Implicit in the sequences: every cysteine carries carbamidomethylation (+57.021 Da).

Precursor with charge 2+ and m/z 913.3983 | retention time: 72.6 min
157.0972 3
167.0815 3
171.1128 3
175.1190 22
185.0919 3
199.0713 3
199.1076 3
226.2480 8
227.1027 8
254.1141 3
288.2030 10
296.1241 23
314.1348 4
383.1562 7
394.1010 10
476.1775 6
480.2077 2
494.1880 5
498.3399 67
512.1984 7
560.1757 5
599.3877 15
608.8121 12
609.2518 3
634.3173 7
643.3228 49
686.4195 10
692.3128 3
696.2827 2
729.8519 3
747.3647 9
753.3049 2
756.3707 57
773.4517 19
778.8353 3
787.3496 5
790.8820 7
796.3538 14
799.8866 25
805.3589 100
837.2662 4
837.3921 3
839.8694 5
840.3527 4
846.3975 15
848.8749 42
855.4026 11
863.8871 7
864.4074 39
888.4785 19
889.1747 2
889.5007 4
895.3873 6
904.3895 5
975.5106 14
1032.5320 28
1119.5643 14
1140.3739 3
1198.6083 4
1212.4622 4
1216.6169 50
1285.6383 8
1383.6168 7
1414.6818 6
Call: [Acetyl]-SSPES[Phospho]PSGSDSSTPLIR
Estimated confidence: tentative
Could also be: [Acetyl]-SSPES[Phospho]PSGSDSSTPLLR (tentative)
These differ only by I and L, which have the same mass.
Explained peaks (top candidate): internal SP-28 (157.0972), internal SP-18 (167.0815), internal TP-28 (171.1128), y1 (175.1190), internal SP (185.0919), b2-18 (199.0713), internal TP (199.1076), internal PE (227.1027), y2 (288.2030), b3-18 (296.1241), b3 (314.1348), internal PES[Phospho] (394.1010), y4 (498.3399), b5-98 (512.1984), y5 (599.3877), y12^2 (608.8121), b6-98 (609.2518), y13-98^2 (643.3228), y6 (686.4195), y13^2 (692.3128), b7-98 (696.2827), b8-98 (753.3049), y15-98^2 (756.3707), y7 (773.4517), y15-18^2 (796.3538), y16-98^2 (799.8866), y15^2 (805.3589), y16-18^2 (839.8694), y16^2 (848.8749), p-98^2 (864.4074), y8 (888.4785), p-18^2 (904.3895), y9 (975.5106), y10 (1032.5320), y11 (1119.5643), b11 (1140.3739), y12-18 (1198.6083), y12 (1216.6169), y13-98 (1285.6383), y13 (1383.6168), y14-98 (1414.6818)

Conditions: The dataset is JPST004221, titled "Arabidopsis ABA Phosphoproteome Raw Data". Organism of origin: Arabidopsis thaliana. Experimental condition: strain: Col-0; genotype: wild type; material: root; treatment: abscisic acid (ABA); dose: 50 µM; time: 0 min; extract: phosphopeptide enrichment (HAMMOC). The sample was digested using trypsin. Acquisition details: instrument Q Exactive, fragmentation HCD.